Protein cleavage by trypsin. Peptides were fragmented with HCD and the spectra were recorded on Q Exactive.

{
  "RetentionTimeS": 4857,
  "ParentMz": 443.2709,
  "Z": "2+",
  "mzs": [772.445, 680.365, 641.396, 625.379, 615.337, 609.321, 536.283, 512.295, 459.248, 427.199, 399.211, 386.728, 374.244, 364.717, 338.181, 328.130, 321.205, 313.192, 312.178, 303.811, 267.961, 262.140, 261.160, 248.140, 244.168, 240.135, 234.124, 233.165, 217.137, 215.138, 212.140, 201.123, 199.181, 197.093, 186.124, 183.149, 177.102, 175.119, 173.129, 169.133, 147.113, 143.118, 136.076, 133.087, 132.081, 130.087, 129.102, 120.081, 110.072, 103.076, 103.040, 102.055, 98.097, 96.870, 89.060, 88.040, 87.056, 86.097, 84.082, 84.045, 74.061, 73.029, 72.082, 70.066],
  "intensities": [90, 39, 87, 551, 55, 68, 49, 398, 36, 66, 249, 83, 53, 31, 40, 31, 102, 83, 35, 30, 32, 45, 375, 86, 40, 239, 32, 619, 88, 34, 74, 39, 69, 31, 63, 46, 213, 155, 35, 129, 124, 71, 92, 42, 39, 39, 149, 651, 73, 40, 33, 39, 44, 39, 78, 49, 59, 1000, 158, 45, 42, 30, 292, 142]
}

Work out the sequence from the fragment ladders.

Precursor (2+) at m/z 443.2709: neutral mass 884.527 Da.

y ions: C-terminus first, starting mass water plus a proton (19.018):
y1 175.119: +156.101 = R
y2 312.178: +137.059 = H
y3 399.211: +87.033 = S
y4 512.295: +113.084 = L/I
y5 625.379: +113.084 = L/I
y6 772.445: +147.066 = F
Last y ion to MH+: 113.09 = L/I

From a start of one proton (1.007), the b ions read from the N-terminal end:
b2 261.160: +260.153 = a gap that fits F + L/I (order open)
b3 374.244: +113.084 = L/I

The matching sequence is LFLLSHR, which has a calculated mass of 884.523 Da. The ladders do not distinguish L from I.

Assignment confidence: high, 99%
Explained peaks: [(86.097, "imm L/I"), (110.072, "imm H"), (120.081, "imm F"), (173.129, "int. LS-CO"), (175.119, "y1"), (201.123, "int. LS"), (233.165, "a2"), (248.140, "y4-NH3(2+)"), (261.160, "b2"), (312.178, "y2"), (313.192, "y5(2+)"), (338.181, "int. LSH"), (374.244, "b3"), (386.728, "y6(2+)"), (399.211, "y3"), (512.295, "y4"), (625.379, "y5"), (772.445, "y6")]